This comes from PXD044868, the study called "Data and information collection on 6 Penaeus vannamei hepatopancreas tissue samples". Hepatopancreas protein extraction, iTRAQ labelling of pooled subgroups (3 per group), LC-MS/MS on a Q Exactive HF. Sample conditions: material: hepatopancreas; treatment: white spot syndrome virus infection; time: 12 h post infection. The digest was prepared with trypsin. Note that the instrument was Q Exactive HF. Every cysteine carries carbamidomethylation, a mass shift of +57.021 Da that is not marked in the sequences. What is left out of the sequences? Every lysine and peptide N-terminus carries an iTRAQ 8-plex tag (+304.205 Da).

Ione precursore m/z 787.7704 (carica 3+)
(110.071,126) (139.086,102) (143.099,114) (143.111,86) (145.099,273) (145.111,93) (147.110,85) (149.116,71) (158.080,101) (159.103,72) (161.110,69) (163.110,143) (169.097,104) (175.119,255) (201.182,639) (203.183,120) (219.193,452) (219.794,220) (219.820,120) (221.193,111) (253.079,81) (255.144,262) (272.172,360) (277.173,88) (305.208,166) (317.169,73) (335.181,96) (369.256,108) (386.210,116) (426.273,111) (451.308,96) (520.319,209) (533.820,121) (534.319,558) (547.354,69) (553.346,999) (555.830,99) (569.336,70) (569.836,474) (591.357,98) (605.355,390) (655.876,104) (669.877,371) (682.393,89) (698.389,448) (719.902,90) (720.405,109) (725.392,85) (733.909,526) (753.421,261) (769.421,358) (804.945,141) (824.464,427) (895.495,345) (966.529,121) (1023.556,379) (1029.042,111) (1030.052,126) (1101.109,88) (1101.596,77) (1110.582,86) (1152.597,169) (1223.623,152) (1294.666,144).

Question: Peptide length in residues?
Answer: Number of residues: 18.

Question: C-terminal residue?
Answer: R, arginine.

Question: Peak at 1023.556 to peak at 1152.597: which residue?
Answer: The distance between the peaks is 129.041, which fits the residue mass of glutamate (E), 129.043.

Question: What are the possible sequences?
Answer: KNSEAAEGAAAAEPAIPR (almost certain)

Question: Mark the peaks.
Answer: 169.097 (PA internal), 175.119 (y1+), 255.144 (y2-NH3+), 272.172 (y2+), 277.173 (y5++), 369.256 (b1++), 534.319 (b4++), 553.346 (y5+), 569.836 (b5++), 605.355 (b6++), 669.877 (b7++), 682.393 (y6+), 698.389 (b8++), 725.392 (b9-NH3++), 733.909 (b9++), 753.421 (y7+), 769.421 (b10++), 804.945 (b11++), 824.464 (y8+), 895.495 (y9+), 966.529 (y10+), 1023.556 (y11+), 1152.597 (y12+), 1223.623 (y13+), 1294.666 (y14+)

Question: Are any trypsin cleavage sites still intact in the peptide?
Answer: Cleavage did not occur after K1; the total is 1.

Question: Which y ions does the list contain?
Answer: y1, y2, y5, y6, y7, y8, y9, y10, y11, y12, y13 and y14.

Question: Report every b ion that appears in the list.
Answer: b1, b4, b5, b6, b7, b8, b9, b10 and b11.

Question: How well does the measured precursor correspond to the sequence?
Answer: With a calculated m/z of 787.7709, the error comes to -0.7 ppm.